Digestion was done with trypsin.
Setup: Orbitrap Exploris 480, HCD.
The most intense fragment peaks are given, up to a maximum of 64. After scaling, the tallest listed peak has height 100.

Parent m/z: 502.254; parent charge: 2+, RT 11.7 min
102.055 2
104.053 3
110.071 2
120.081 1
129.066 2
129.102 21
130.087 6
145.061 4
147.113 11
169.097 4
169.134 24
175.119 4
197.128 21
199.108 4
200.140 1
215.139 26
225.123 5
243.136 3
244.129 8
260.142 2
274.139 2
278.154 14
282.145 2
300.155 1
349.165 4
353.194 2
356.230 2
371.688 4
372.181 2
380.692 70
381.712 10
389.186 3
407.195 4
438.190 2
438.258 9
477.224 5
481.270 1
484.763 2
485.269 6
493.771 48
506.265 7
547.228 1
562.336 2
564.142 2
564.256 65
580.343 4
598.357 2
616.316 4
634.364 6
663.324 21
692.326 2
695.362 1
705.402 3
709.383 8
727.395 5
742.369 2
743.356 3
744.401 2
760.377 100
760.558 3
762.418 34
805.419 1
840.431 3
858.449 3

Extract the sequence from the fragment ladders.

From precursor m/z 502.254 and charge 2+, the neutral mass comes to 1002.493 Da.

The y series goes from the C-terminus, and its starting value is water plus a proton (19.018):
y1 175.119: +156.101 = R
y3 349.165: +174.046 = a gap, perhaps A + C, or S + S
y4 477.224: +128.059 = Q
y5 564.256: +87.032 = S
y6 663.324: +99.068 = V
y7 760.377: +97.053 = P
Step from the last y ion to MH+: 243.12 = a gap, perhaps D + K, or R + S

b series, read from the N-terminus, starting from a proton (1.007):
b2 145.061: +144.054 = a gap, perhaps G + S
b3 244.129: +99.068 = V

Sequence with mass gaps: (144.054 Da)VPVSQ(174.046 Da)R.

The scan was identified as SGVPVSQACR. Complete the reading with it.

144.054 = SG (calculated 144.053)
174.046 = AC (calculated 174.046)
Peptide mass: 1002.492 Da (calculated).

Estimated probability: 0.99
Fragment assignments:
- 760.377: y7+
- 380.692: y7++
- 564.256: y5+
- 169.134: internal VP-CO
- 663.324: y6+
- 197.128: internal VP
- 244.129: b3+
- 477.224: y4+
- 145.061: b2+
- 371.688: y7-H2O++
- 349.165: y3+
- 175.119: y1+
- 743.356: y7-NH3+
- 742.369: y7-H2O+
- 372.181: y7-NH3++
- 547.228: y5-NH3+
Looks chimeric with: ELGAKVEMK/2 at m/z 502.78, with y1+ 147.113, b2+ 243.136, y2+ 278.154, b3+ 300.155, y3+ 407.195, y4+ 506.265, b6+ 598.357, y5+ 634.364, b7+ 727.395, y7+ 762.418